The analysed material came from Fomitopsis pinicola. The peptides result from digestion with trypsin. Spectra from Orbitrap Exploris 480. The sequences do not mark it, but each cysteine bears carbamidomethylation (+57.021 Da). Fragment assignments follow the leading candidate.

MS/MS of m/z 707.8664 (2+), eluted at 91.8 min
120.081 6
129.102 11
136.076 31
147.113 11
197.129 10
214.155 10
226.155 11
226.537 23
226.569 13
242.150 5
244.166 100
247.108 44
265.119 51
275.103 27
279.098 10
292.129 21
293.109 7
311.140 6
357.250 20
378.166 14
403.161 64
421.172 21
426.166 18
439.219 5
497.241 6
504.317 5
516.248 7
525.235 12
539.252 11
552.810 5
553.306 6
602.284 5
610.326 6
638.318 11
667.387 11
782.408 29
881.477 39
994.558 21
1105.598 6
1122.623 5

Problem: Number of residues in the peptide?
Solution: 11 residues long.

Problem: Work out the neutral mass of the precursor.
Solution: 1413.718 Da, found by subtracting 1.00728 from the m/z and multiplying the difference by 2.

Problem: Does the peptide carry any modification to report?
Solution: No, none.

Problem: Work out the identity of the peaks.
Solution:
120.081,imm(F)
129.102,y_1-H2O
136.076,imm(Y)
147.113,y_1
214.155,int(QI-CO)
226.155,y_2-H2O
242.150,int(QI)
244.166,y_2
265.119,a_2
275.103,b_2-H2O
279.098,int(DY)
292.129,int(YQ)
293.109,b_2
311.140,int(YF)
357.250,y_3
378.166,int(VDY)
403.161,b_3-H2O
421.172,b_3
426.166,int(DYF)
504.317,y_4
516.248,b_4-H2O
525.235,int(VDYF)
539.252,int(DYFL)
552.810,y_9-H2O++
553.306,y_9-NH3++
667.387,y_5
782.408,y_6
881.477,y_7
994.558,y_8
1105.598,y_9-NH3
1122.623,y_9

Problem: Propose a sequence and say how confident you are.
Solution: EYQIVDYFLPK (confidence 99%)

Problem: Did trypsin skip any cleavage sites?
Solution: Count: 0.